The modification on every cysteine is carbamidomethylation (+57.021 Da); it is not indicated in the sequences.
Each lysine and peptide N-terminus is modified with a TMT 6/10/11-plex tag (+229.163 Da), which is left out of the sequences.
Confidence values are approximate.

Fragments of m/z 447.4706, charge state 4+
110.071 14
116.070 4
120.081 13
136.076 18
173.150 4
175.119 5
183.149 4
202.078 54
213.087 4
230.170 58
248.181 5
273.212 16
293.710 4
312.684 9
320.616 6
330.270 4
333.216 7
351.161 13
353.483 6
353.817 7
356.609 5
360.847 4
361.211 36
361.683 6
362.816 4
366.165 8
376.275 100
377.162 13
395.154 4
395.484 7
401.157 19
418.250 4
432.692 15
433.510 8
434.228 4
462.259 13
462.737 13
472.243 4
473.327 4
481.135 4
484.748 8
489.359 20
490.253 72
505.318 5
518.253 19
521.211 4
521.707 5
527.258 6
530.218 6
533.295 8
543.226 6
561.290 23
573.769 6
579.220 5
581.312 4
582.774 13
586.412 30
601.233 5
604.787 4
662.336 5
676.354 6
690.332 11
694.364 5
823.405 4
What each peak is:
- whole tag, 230.170
- y3 2+, 293.710
- a1, 333.216
- b1, 361.211
- y4-NH3 2+, 361.683
- y1, 376.275
- y5 2+, 434.228
- a2, 462.259
- b2-H2O, 472.243
- y6 2+, 484.748
- y2, 489.359
- b2, 490.253
- a3, 533.295
- b3, 561.290
- y3, 586.412
- y8-H2O 2+, 604.787
- a4, 662.336
- b4, 690.332
Candidate peptides: {"MEAEETQDPLK with a calcium ion in place of two protons (+37.947 Da); the site is not settled": 0.90}
Protein: 3-hydroxyacyl-CoA dehydrogenase (EU348_03945, A0A411DJ02); Residues: 248-258

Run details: Sample origin: Chryseobacterium sp. P567. Sample details: strain: WX1; material: cells; time: 24 h; medium: doxycycline degradation medium. The enzyme used for digestion was trypsin. Fragmentation by HCD; spectra measured on Orbitrap Exploris 480.